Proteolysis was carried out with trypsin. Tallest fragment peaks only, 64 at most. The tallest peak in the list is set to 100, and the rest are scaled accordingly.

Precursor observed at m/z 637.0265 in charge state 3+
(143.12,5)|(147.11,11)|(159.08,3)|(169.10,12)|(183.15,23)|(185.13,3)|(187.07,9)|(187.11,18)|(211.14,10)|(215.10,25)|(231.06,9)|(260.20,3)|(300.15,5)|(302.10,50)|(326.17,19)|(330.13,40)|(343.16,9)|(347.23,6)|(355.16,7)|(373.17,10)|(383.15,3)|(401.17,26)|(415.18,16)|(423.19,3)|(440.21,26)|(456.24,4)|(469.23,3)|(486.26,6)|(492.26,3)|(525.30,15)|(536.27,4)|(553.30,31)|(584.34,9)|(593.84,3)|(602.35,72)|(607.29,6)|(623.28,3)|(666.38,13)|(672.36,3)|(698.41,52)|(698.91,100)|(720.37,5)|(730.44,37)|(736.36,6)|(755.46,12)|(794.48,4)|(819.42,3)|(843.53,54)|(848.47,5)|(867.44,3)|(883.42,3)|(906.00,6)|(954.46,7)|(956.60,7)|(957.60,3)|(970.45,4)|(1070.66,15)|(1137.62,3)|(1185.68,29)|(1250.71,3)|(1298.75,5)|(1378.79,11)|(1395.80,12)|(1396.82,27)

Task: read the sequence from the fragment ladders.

Precursor record: m/z 637.0265 | charge 3+ | neutral mass 1908.058 Da.

From the C-terminus, the y series, with water plus one proton (19.018) as its origin:
y1 147.11: +128.09 = K
y2 260.20: +113.09 = L/I
y3 347.23: +87.03 = S
y ion 602.35: +255.12 = a stretch that the mass alone does not identify
y ion 730.44: +128.09 = K
y ion 843.53: +113.09 = L/I
y ion 956.60: +113.07 = L/I
y ion 1070.66: +114.06 = N
y ion 1185.68: +115.02 = D
y ion 1298.75: +113.07 = L/I
Beyond the last y ion, up to the whole peptide (MH+): 610.31 = a stretch that the mass alone does not identify

b ladder, starting at 1.007 for a proton, read from the N-terminus:
b2 215.10: +214.09 = a gap, perhaps D + V
b3 330.13: +115.03 = D
b4 401.17: +71.04 = A

Across the two ladders, b 401.17 to the complement of y 1298.75: 210.15 = a gap, perhaps L/I + P

These steps get as far as <214.09>DA<210.15>LDNLLK<255.12>SLK, leaving the gaps open. Leu and Ile weigh the same, so both are written L.

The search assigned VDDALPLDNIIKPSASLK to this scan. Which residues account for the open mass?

The gap of 214.09 is VD, calculated 214.095.
The gap of 210.15 is LP, calculated 210.137.
The gap of 255.12 is PSA, calculated 255.122.
The peptide's calculated mass is 1908.057 Da.

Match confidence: very strong, 99%
Ions assigned: 147.11 -> y1; 159.08 -> int. SA; 183.15 -> int. LP-CO; 185.13 -> int. AL; 187.07 -> int. DA; 187.11 -> a2; 211.14 -> int. LP; 215.10 -> b2; 231.06 -> int. DD; 260.20 -> y2; 300.15 -> int. DAL; 302.10 -> int. DDA; 326.17 -> int. PLD; 330.13 -> b3; 343.16 -> int. LDN; 347.23 -> y3; 373.17 -> a4; 383.15 -> b4-H2O; 401.17 -> b4; 415.18 -> int. DDAL; 440.21 -> int. PLDN; 456.24 -> int. LDNI; 553.30 -> int. PLDNI; 584.34 -> y6-H2O; 602.35 -> y6; 666.38 -> int. PLDNII; 698.41 -> y13^2; 730.44 -> y7; 843.53 -> y8; 956.60 -> y9; 1070.66 -> y10; 1185.68 -> y11; 1298.75 -> y12; 1378.79 -> y13-NH3